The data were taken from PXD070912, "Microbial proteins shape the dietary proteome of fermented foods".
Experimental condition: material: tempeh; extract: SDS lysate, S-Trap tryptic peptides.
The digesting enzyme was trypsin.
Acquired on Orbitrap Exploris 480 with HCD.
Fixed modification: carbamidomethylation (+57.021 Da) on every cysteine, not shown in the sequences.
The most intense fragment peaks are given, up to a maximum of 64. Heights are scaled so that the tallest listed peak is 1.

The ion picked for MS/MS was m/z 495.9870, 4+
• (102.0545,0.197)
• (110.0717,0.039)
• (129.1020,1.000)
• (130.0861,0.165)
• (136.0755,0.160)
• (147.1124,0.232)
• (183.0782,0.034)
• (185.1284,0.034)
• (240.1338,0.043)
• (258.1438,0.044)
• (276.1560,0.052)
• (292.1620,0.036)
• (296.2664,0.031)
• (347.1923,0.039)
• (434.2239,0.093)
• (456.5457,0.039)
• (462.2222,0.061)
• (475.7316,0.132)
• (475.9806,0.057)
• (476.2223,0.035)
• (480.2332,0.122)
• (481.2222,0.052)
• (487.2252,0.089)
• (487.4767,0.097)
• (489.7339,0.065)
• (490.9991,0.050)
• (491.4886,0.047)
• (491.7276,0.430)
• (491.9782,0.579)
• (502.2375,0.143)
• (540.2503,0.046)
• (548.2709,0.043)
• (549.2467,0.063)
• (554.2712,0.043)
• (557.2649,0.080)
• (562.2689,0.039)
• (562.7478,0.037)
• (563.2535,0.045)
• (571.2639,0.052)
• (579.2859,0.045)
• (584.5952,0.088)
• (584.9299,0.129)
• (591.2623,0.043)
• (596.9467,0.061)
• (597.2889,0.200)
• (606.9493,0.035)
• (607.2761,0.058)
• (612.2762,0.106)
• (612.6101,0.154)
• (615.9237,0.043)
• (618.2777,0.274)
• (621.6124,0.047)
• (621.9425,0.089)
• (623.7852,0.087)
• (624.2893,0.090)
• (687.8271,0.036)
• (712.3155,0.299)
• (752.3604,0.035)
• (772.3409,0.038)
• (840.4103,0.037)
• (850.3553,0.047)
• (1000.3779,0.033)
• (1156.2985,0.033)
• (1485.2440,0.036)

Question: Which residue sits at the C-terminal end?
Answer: Lysine, i.e. K.

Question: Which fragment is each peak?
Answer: 147.11 (y(1)) | 276.16 (y(2)) | 347.19 (y(3)) | 434.22 (y(4)) | 597.29 (y(5)) | 712.32 (y(6)) | 840.41 (y(7)) | 502.24 (y(8)++) | 623.79 (y(11)++) | 687.83 (y(12)++) | 752.36 (y(13)++) | 584.60 (y(15)+++) | 618.28 (y(16)+++) | 607.28 (b(5)) | 489.73 (b(9)++) | 571.26 (b(10)++) | 462.22 (b(12)+++) | 612.28 (b(16)+++) | 129.10 (y(1)-H2O) | 130.09 (y(1)-NH3) | 258.14 (y(2)-H2O) | 579.29 (y(5)-H2O) | 481.22 (b(9)-NH3++) | 562.75 (b(10)-NH3++) | 491.49 (precursor-H2O++++) | 491.73 (precursor-NH3++++) | 102.05 (Imm-E) | 136.08 (Imm-Y) | 491.98 (precursor-NH3++++ isotope) | 563.25 (b(10)-NH3++ isotope) | 584.93 (y(15)+++ isotope) | 612.61 (b(16)+++ isotope) | 624.29 (y(11)++ isotope)

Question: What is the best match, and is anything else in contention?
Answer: {"KTTM[+15.9949]EKGGEYKDYSAEK": "secure"}

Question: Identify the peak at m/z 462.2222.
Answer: m/z 462.2222: b(12)+++, the first 12 residues (KTTMEKGGEYKD), charge 3+.

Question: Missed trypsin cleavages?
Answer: It contains 3, located after K1, K6 and K11.

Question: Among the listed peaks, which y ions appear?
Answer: y1, y2, y3, y4, y5, y6, y7, y8, y11, y12, y13, y15 and y16.